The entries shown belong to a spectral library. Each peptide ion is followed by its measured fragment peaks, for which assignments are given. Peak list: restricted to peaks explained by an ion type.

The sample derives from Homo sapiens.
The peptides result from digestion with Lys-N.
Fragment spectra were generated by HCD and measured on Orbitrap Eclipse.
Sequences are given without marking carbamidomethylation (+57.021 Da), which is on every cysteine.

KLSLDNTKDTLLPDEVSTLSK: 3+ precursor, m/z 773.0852
129.10;0.667 y1-H2O
199.07;0.041 DT-H2O internal
201.12;0.037 LS internal
216.10;0.068 NT internal
217.08;0.083 DT internal
234.14;0.072 y2
242.19;0.045 b2
342.13;0.071 PDE internal
347.23;0.045 y3
448.28;0.036 y4
488.25;0.221 y9++
508.27;0.043 b9++
508.77;0.047 b9++ iso1
535.31;0.097 y5
544.79;0.046 y10++
557.33;0.060 b5
558.80;0.092 b10++
592.34;0.042 y11-H2O++
592.84;0.060 y11-H2O++ iso1
601.34;0.177 y11++
606.33;0.083 b11-H2O++
615.34;0.104 b11++
634.37;0.039 y6
663.37;0.044 b12-NH3++
671.37;0.043 b6
763.41;0.090 y7
878.45;0.139 y8
975.50;1.000 y9
1015.54;0.045 b9
1088.59;0.144 y10
1116.58;0.046 b10
1229.67;0.094 b11
1342.76;0.119 b12
P(correct): 0.99

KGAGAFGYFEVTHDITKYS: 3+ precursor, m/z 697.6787
120.08;0.500 b3-H2O++
136.08;1.000 imm. Y
186.09;0.061 GAG internal
269.11;0.213 y2
354.14;0.089 THD internal
397.21;0.076 y3
432.22;0.091 y7++
467.23;0.084 EVTH internal
532.28;0.110 b6
589.31;0.160 b7
726.38;0.111 y6
740.84;0.724 b14++
752.37;0.284 b8
797.39;0.163 b15++
797.89;0.184 b15++ iso1
838.91;0.135 b16-H2O++
839.41;0.186 b16-NH3++
847.92;0.139 b16++
863.43;0.120 y7
899.45;0.106 b9
911.95;0.092 b17++
1028.49;0.247 b10
1127.56;0.151 b11
1228.62;0.121 b12
P(correct): 0.99

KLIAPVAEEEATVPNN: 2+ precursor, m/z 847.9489
184.11;0.035 PN-CO internal
212.10;0.308 PN internal
229.09;0.013 y2-H2O
230.08;0.052 y2-NH3
247.10;0.152 y2
326.15;0.027 y3-H2O
327.13;0.222 y3-NH3
344.15;1.000 y3
355.27;0.023 b3
397.21;0.022 PVAE internal
426.30;0.052 b4
443.23;0.026 y4
526.25;0.019 PVAEE internal
597.29;0.012 y6-H2O
617.84;0.021 b12-H2O++
622.43;0.028 b6
655.29;0.030 PVAEEE internal
693.47;0.037 b7
726.33;0.074 y7-H2O
822.51;0.042 b8
951.54;0.054 b9
1080.60;0.056 b10
1133.60;0.014 b11-H2O
1151.63;0.074 b11
1234.66;0.154 b12-H2O
1252.68;0.111 b12
1323.75;0.043 a13
1333.73;0.222 b13-H2O
1351.74;0.262 b13
P(correct): 0.99

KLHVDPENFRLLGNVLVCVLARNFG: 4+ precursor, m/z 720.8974
120.08;0.279 imm. F
133.04;0.126 imm. C(cam)
232.11;0.086 VC-CO internal
242.19;0.090 b2
260.11;0.095 VC internal
379.24;0.074 b3
478.31;0.071 b4
493.25;0.091 y4
545.30;0.089 b14+++
564.28;0.230 y5
593.34;0.250 b5
677.37;0.394 y6
760.42;0.129 b13++
776.44;0.261 y7
817.44;0.991 b14++
866.97;1.000 b15++
923.52;0.672 b16++
936.47;0.503 y8
973.05;0.230 b17++
1035.53;0.213 y9
1053.06;0.114 b18++
P(correct): 0.99